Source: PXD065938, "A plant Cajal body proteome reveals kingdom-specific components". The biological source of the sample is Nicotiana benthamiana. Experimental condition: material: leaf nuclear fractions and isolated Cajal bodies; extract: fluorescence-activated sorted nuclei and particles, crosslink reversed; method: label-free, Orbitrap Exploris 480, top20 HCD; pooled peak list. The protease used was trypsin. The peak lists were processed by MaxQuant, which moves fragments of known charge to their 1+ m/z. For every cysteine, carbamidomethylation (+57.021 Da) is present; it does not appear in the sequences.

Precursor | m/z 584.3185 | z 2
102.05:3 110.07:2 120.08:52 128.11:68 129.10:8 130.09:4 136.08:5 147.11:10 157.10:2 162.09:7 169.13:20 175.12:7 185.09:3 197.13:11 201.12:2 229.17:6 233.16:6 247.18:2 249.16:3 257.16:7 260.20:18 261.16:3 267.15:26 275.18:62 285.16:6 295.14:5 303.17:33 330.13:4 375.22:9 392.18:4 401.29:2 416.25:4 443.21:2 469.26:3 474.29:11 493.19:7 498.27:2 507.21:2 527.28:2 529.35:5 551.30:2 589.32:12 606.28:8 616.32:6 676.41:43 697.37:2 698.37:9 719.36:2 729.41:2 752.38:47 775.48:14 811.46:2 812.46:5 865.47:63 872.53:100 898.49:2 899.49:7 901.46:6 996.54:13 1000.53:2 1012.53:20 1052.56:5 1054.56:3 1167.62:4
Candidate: [Acetyl]-LFLYDVDLK (confidence 85%)
Calculated monoisotopic mass: 1166.6223 Da | Precursor error: +0.1 ppm | Explained intensity: 56% | Backbone bonds with an ion: 8 of 8 | Precursor neutral mass: 1166.622 Da
Ions assigned: 120.08 immonium F; 128.11 a1; 129.10 y1-H2O; 130.09 y1-NH3; 136.08 immonium Y; 147.11 y1; 233.16 internal FL-CO; 260.20 y2; 261.16 internal FL; 275.18 a2; 285.16 b2-H2O; 303.17 b2; 330.13 internal DVD; 375.22 y3; 392.18 internal LYD; 416.25 b3; 443.21 internal DVDL; 474.29 y4; 493.19 internal YDVD; 589.32 y5; 752.38 y6; 865.47 y7; 1012.53 y8; 1167.62 parent